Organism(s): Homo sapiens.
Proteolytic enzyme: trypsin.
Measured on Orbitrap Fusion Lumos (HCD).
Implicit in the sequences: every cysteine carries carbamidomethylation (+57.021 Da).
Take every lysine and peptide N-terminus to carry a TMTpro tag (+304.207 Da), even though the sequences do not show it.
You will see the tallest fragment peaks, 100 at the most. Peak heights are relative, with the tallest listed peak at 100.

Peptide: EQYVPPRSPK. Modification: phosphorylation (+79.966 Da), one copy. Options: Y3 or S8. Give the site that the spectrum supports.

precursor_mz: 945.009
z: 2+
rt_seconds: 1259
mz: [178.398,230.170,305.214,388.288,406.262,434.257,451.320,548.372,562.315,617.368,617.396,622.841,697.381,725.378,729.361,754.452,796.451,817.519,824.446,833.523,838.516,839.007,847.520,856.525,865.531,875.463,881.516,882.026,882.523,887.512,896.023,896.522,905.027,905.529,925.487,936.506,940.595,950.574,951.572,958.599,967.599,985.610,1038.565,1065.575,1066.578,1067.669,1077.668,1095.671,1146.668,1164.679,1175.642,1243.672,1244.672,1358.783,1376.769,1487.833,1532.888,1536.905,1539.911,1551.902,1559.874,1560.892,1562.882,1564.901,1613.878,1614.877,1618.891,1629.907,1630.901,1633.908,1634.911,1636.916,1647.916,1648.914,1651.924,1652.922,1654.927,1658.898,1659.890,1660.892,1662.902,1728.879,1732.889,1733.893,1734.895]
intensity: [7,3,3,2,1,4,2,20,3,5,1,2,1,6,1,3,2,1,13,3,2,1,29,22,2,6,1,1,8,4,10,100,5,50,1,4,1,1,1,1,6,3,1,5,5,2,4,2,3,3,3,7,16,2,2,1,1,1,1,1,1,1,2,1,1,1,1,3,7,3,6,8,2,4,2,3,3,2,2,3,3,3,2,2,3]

The site is S8, that is, EQYVPPRS[+79.9663]PK. b3 at 725.378, b4 at 824.446 and y6 at 1065.575: consistent with S8, not with Y3.

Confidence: 99%
Interpreted peaks: cleaved tag 305.214, a1 406.262, b1 434.257, y1 451.320, y2 548.372, b2 562.315, y3-H3PO4 617.396, a3 697.381, b3 725.378, a4 796.451, b4 824.446, prec-H3PO4++ 896.023, prec-NH3++ 936.506, y6-H3PO4 967.599, y6 1065.575, y6 M+1 1066.578, b8-H3PO4 1243.672